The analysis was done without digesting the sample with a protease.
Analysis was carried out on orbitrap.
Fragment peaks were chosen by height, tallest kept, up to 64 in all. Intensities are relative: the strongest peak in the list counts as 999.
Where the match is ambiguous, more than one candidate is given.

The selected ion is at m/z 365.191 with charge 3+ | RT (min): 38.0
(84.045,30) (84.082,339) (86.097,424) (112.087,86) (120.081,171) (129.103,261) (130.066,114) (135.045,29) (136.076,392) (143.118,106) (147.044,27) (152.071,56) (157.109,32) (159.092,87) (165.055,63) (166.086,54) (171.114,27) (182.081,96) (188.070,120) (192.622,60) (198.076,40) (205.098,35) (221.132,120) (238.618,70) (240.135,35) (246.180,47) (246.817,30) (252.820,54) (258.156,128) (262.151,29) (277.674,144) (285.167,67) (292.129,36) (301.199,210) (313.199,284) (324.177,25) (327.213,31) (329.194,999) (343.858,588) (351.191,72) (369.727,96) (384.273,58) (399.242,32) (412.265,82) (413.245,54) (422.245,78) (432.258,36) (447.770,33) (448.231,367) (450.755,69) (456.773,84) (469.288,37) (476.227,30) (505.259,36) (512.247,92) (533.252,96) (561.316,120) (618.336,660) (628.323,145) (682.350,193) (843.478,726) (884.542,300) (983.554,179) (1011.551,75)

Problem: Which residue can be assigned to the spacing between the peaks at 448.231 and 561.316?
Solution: Subtraction gives 113.085, which matches the residue mass of leucine or isoleucine (L/I) (113.084).

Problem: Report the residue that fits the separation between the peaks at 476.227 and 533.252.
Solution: They sit 57.025 apart, and that matches glycine (G) (residue mass 57.021).

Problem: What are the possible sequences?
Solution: RTAM[Oxidation]GLRSW
Probability correct: 0.99

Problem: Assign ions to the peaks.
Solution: 329.194 = b(3) | 618.336 = y(5) | 343.858 = p-CH4SO^3 | 86.097 = immonium L/I | 448.231 = y(3) | 301.199 = a(3) | 628.323 = b(6)-H2O | 258.156 = b(2) | 561.316 = y(4) | 533.252 = b(5) | 159.092 = immonium W | 112.087 = immonium R-NH3 | 238.618 = b(4)^2 | 505.259 = a(5) | 292.129 = y(2) | 205.098 = y(1) | 327.213 = internal GLR | 476.227 = b(4)

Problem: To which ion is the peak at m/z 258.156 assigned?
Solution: The peak at m/z 258.156 belongs to b(2), i.e. the first 2 residues (RT), charge 1+.

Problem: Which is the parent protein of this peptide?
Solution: Semaphorin-4B (SEMA4B, Q9NPR2), residues 3 to 11.